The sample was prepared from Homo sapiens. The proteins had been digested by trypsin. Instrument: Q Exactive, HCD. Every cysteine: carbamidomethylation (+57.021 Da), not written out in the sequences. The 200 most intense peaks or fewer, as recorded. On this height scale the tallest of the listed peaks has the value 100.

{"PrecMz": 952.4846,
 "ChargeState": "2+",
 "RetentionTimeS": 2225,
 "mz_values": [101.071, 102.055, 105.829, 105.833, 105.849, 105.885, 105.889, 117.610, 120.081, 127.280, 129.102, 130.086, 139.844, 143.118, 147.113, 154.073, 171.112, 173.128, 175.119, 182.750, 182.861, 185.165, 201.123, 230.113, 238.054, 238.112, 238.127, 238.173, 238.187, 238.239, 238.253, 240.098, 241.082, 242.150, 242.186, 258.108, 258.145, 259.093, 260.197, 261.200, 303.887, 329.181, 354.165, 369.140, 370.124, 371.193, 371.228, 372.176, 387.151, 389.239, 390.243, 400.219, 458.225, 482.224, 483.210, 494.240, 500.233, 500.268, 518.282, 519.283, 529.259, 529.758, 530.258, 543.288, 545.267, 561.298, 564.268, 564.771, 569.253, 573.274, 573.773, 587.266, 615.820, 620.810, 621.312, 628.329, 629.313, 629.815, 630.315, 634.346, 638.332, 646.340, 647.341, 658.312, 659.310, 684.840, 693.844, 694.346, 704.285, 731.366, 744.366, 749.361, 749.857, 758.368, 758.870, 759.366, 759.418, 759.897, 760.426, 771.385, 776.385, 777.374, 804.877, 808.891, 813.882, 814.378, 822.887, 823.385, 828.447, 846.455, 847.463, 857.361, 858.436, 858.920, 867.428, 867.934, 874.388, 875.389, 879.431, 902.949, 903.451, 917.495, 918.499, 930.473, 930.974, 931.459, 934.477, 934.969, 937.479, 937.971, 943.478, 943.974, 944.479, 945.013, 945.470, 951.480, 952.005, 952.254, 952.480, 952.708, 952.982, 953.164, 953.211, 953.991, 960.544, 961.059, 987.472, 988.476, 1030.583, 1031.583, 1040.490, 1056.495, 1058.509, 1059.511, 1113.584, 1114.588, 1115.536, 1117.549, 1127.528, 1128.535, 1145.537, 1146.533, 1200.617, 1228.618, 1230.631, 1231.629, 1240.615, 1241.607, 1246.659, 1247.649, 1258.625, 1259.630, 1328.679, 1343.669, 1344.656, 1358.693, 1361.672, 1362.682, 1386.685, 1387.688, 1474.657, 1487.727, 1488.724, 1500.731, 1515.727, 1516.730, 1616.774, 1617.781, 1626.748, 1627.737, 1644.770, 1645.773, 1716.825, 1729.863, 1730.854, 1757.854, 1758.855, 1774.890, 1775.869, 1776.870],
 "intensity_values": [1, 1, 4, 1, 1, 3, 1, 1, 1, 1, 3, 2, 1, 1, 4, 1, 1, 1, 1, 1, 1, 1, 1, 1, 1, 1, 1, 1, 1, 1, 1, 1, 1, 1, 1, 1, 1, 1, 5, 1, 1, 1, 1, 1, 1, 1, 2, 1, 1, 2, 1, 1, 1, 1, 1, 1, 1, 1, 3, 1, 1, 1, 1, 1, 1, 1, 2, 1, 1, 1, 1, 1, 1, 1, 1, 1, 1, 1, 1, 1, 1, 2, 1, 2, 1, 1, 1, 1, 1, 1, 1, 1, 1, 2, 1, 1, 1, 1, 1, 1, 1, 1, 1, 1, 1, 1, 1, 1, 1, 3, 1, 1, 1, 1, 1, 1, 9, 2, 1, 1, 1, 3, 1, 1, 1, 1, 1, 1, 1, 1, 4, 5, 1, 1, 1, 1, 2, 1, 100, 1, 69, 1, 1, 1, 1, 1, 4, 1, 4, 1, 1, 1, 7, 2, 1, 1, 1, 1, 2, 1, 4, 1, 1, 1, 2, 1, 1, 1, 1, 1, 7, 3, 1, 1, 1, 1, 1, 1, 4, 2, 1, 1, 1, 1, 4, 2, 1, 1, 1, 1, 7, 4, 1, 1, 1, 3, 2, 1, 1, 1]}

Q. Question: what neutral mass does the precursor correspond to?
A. Applying (m/z − 1.00728) × 2 yields 1902.955 Da.

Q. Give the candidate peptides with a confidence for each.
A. VASERDTDIASLQEELK
Confidence: 99%
Next best: none in contention

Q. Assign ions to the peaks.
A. 147.113 [y1] | 260.197 [y2] | 389.239 [y3] | 518.282 [y4] | 646.340 [y5] | 759.418 [y6] | 846.455 [y7] | 917.495 [y8] | 1030.583 [y9] | 1246.659 [y11] | 1361.672 [y12] | 867.428 [y15^2] | 902.949 [y16^2] | 171.112 [b2] | 258.145 [b3] | 543.288 [b5] | 658.312 [b6] | 874.388 [b8] | 987.472 [b9] | 494.240 [b9^2] | 1058.509 [b10] | 529.758 [b10^2] | 1145.537 [b11] | 573.274 [b11^2] | 1258.625 [b12] | 1386.685 [b13] | 693.844 [b13^2] | 1515.727 [b14] | 758.368 [b14^2] | 1644.770 [b15] | 822.887 [b15^2] | 1757.854 [b16] | 879.431 [b16^2] | 129.102 [y1-H2O] | 130.086 [y1-NH3] | 242.186 [y2-H2O] | 371.228 [y3-H2O] | 500.268 [y4-H2O] | 628.329 [y5-H2O] | 629.313 [y5-NH3] | 828.447 [y7-H2O] | 1343.669 [y12-H2O] | 1344.656 [y12-NH3] | 1716.825 [y15-NH3] | 858.920 [y15-NH3^2] | 857.361 [b8-NH3] | 1040.490 [b10-H2O] | 1127.528 [b11-H2O] | 564.268 [b11-H2O^2] | 1240.615 [b12-H2O] | 620.810 [b12-H2O^2] | 684.840 [b13-H2O^2] | 749.361 [b14-H2O^2] | 749.857 [b14-NH3^2] | 1626.748 [b15-H2O] | 813.882 [b15-H2O^2] | 814.378 [b15-NH3^2] | 143.118 [a2] | 630.315 [a6] | 1117.549 [a11] | 1230.631 [a12] | 1358.693 [a13] | 1487.727 [a14] | 1616.774 [a15] | 1729.863 [a16] | 943.478 [precursor-H2O^2] | 952.480 [precursor^2] | 173.128 [int. SL-CO] | 201.123 [int. SL] | 230.113 [int. QE-CO] | 240.098 [int. QE-H2O] | 241.082 [int. EE-H2O] | 242.150 [int. LQ] | 258.108 [int. QE] | 259.093 [int. EE] | 329.181 [int. SLQ] | 354.165 [int. EEL-H2O] | 369.140 [int. QEE-H2O] | 371.193 [int. LQE] | 372.176 [int. EEL] | 387.151 [int. QEE] | 400.219 [int. ASLQ] | 458.225 [int. SLQE] | 500.233 [int. LQEE] | 101.071 [Imm-Q] | 102.055 [Imm-E] | 261.200 [y2 13C] | 390.243 [y3 13C] | 519.283 [y4 13C] | 530.258 [b10^2 13C] | 564.771 [b11-H2O^2 13C] | 573.773 [b11^2 13C] | 621.312 [b12-H2O^2 13C] | 647.341 [y5 13C] | 659.310 [b6 13C] | 694.346 [b13^2 13C] | 758.870 [b14^2 13C] | 759.366 [b14^2 13C2] | 760.426 [y6 13C] | 823.385 [b15^2 13C] | 847.463 [y7 13C] | 867.934 [y15^2 13C] | 875.389 [b8 13C] | 903.451 [y16^2 13C] | 918.499 [y8 13C] | 943.974 [precursor-H2O^2 13C] | 944.479 [precursor-H2O^2 13C2] | 952.982 [precursor^2 13C] | 988.476 [b9 13C] | 1031.583 [y9 13C] | 1059.511 [b10 13C] | 1128.535 [b11-H2O 13C] | 1146.533 [b11 13C] | 1231.629 [a12 13C] | 1259.630 [b12 13C] | 1362.682 [y12 13C] | 1387.688 [b13 13C] | 1488.724 [a14 13C] | 1516.730 [b14 13C] | 1617.781 [a15 13C] | 1627.737 [b15-H2O 13C] | 1645.773 [b15 13C] | 1730.854 [a16 13C] | 1758.855 [b16 13C]

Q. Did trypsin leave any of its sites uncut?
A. Yes, 1; the enzyme did not cut after R5.

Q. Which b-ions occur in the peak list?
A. b2, b3, b5, b6, b8, b9, b10, b11, b12, b13, b14, b15 and b16.

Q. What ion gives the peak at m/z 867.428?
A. It is y15^2 at m/z 867.428: the last 15 residues (SERDTDIASLQEELK), charge 2+.